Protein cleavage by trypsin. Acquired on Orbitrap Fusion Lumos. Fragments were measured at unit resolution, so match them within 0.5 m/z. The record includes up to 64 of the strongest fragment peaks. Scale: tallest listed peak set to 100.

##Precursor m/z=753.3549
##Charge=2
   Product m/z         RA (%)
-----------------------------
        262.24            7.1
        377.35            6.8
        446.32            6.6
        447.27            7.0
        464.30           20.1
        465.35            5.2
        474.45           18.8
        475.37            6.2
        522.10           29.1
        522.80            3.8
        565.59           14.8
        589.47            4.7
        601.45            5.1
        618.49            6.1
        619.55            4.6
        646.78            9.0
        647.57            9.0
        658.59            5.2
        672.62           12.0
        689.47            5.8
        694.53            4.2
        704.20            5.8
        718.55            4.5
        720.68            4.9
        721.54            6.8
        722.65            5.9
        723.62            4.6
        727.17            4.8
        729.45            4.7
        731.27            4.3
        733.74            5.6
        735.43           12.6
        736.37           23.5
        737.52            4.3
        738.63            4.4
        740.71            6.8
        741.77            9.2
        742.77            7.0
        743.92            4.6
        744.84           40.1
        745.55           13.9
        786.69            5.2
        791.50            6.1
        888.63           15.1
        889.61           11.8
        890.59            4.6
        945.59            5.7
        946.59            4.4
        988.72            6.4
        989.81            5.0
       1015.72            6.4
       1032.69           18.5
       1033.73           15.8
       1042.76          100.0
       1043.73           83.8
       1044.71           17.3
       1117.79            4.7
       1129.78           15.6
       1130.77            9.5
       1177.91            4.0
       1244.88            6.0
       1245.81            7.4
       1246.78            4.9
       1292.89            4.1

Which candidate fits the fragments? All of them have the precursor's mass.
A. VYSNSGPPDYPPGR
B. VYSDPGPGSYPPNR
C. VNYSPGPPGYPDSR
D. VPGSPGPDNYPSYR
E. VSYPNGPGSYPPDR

Option C.

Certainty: 99%
Peak annotations: [(262.24, "y2"), (446.32, "b4-18"), (447.27, "b4-17"), (464.30, "b4"), (465.35, "b4 M+1"), (474.45, "y4"), (475.37, "y4 M+1"), (522.10, "y10^2"), (565.59, "y11^2"), (601.45, "b6-17"), (618.49, "b6"), (694.53, "y6"), (704.20, "y13^2"), (744.84, "precursor-18^2"), (791.50, "y7"), (888.63, "y8"), (945.59, "y9"), (946.59, "y9 M+1"), (1015.72, "b10-17"), (1032.69, "b10"), (1042.76, "y10"), (1043.73, "y10 M+1"), (1129.78, "y11 or b11"), (1244.88, "b12"), (1292.89, "y12")]